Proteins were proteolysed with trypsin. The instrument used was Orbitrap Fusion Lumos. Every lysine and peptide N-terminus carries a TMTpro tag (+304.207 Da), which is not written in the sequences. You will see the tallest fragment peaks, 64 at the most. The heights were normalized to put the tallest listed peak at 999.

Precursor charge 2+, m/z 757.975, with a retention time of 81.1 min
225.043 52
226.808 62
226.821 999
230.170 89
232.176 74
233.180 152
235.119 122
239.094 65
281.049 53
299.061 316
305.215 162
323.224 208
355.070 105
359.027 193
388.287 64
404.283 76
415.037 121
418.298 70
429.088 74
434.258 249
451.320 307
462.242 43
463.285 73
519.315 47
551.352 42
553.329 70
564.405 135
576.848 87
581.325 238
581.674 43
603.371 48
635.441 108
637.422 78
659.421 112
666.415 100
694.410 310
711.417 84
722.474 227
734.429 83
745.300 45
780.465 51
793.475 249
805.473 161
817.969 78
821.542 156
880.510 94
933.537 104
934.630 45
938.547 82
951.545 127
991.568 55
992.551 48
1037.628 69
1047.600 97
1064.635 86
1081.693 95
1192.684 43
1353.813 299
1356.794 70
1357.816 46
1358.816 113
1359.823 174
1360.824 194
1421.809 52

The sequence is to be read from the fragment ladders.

Precursor m/z 757.975, charge 2+, neutral mass 1513.935 Da.

y series, read from the C-terminus, beginning at water plus a proton (19.018):
y1 451.320: +432.302 = K(+304.21)
y2 564.405: +113.085 = L/I
y3 635.441: +71.036 = A
y4 722.474: +87.033 = S
y5 821.542: +99.068 = V
y6 934.630: +113.088 = L/I
y7 1081.693: +147.063 = F
Delta mass, final y ion to intact peptide (MH+): 433.25 = E with the terminal +304.21

b ladder, starting at 1.007 for a proton, read from the N-terminus:
b1 434.258: +433.251 = E with the terminal +304.21
b2 581.325: +147.067 = F
b3 694.410: +113.085 = L/I
b4 793.475: +99.065 = V
b5 880.510: +87.035 = S
b6 951.545: +71.035 = A
b7 1064.635: +113.090 = L/I
From the last b ion to the whole peptide (MH+ - H2O): 432.30 = K(+304.21)

The peptide that matches is EFIVSALK, with a calculated mass of 1513.937 Da. The mass differences alone cannot distinguish L from I.

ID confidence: 99%
Annotation: 305.215 -> whole tag | 434.258 -> b(1) | 451.320 -> y(1) | 553.329 -> a(2) | 564.405 -> y(2) | 581.325 -> b(2) | 635.441 -> y(3) | 666.415 -> a(3) | 694.410 -> b(3) | 722.474 -> y(4) | 793.475 -> b(4) | 821.542 -> y(5) | 880.510 -> b(5) | 933.537 -> b(6)-H2O | 934.630 -> y(6) | 951.545 -> b(6) | 1064.635 -> b(7) | 1081.693 -> y(7)